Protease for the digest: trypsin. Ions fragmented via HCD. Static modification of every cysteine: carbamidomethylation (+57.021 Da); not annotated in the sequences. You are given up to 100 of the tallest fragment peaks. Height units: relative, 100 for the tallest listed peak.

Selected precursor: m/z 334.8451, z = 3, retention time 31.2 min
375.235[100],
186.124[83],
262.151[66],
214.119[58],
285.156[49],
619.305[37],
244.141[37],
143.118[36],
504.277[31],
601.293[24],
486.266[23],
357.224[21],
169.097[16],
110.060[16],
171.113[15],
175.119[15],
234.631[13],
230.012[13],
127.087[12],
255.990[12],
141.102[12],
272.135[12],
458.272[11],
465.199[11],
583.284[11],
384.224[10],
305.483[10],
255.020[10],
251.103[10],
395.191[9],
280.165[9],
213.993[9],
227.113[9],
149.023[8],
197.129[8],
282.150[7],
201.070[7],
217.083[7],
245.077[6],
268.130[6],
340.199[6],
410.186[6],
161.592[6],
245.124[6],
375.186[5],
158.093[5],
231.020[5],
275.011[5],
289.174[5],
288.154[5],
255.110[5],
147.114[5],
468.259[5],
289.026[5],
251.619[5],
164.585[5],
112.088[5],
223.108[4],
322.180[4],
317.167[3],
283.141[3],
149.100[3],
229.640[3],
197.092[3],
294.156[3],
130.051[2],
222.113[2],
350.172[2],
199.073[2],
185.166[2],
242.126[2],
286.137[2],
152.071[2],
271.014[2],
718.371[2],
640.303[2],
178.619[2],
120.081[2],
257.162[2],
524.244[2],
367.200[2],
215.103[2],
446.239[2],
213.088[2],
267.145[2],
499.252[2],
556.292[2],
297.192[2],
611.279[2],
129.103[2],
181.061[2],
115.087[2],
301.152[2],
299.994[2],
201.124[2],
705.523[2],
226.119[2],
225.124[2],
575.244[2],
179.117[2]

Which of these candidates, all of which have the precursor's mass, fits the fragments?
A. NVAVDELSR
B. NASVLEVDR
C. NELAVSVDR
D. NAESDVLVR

NVAVDELSR, option A.

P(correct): 99%
Identified fragments:
- imm(R-NH3), 112.088
- internal VA-CO, 143.118
- y1-NH3, 158.093
- internal VA, 171.113
- y1, 175.119
- y3-H2O^2, 179.117
- a2, 186.124
- b2-NH3, 197.092
- internal LS, 201.124
- b2, 214.119
- internal VD, 215.103
- internal DE-CO, 217.083
- y2-H2O, 244.141
- internal DE, 245.077
- y2-NH3, 245.124
- a3, 257.162
- y2, 262.151
- b3-H2O, 267.145
- b3-NH3, 268.130
- b3, 285.156
- internal AVD, 286.137
- y5-H2O^2, 301.152
- y3-H2O, 357.224
- b4-NH3, 367.200
- y3, 375.235
- b4, 384.224
- y4-H2O, 486.266
- b5, 499.252
- y4, 504.277
- y5-H2O, 601.293
- y5, 619.305
- y6, 718.371